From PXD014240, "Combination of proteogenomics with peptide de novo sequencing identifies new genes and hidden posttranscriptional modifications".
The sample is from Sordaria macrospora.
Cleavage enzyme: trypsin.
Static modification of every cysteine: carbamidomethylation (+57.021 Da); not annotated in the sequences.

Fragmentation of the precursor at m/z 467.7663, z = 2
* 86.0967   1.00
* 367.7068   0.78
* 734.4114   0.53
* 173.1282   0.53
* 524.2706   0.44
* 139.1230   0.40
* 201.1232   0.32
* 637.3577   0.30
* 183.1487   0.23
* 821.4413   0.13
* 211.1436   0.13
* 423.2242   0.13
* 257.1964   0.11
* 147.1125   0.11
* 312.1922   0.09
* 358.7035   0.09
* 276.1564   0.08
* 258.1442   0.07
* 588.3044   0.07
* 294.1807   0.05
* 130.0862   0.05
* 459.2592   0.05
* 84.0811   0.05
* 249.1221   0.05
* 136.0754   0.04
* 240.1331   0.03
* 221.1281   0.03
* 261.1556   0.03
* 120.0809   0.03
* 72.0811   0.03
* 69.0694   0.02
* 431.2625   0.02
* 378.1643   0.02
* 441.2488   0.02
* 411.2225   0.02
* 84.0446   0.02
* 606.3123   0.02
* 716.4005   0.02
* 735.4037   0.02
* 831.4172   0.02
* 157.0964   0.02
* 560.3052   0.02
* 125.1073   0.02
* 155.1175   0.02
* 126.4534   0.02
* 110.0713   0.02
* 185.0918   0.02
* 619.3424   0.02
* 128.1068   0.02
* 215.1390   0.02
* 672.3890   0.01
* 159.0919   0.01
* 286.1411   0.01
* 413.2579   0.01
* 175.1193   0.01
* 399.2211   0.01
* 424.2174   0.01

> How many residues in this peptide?
8 residues in total.

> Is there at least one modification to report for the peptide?
Negative.

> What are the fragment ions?
| m/z | ion |
|---|---|
| 147.1125 | y1 +K |
| 276.1564 | y2 +E |
| 423.2242 | y3 +F |
| 524.2706 | y4 +T |
| 637.3577 | y5 +L |
| 734.4114 | y6 +P |
| 367.7068 | y6++ |
| 821.4413 | y7 +S |
| 411.2225 | y7++ |
| 201.1232 | b2 +IS |
| 130.0862 | y1-NH3 |
| 258.1442 | y2-H2O |
| 619.3424 | y5-H2O |
| 716.4005 | y6-H2O |
| 358.7035 | y6-H2O++ |
| 173.1282 | a2 |
| 459.2592 | parent-NH3++ |
| 157.0964 | internal-SP-CO |
| 183.1487 | internal-PL-CO |
| 185.0918 | internal-SP |
| 211.1436 | internal-PL |
| 215.1390 | internal-LT |
| 221.1281 | internal-TF-CO |
| 249.1221 | internal-TF |
| 294.1807 | internal-PLT-H2O |
| 312.1922 | internal-PLT |
| 378.1643 | internal-TFE |
| 399.2211 | internal-SPLT |
| 588.3044 | internal-PLTFE |
| 84.0446 | imm(E-H2O) |
| 84.0811 | imm(K-NH3) |
| 86.0967 | imm(L/I) |
| 120.0809 | imm(F) |

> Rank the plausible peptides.
ISPLTFEK (prob. 99%)

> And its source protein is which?
carbonic anhydrase (cas4, D3UBZ4), residues 317 to 324.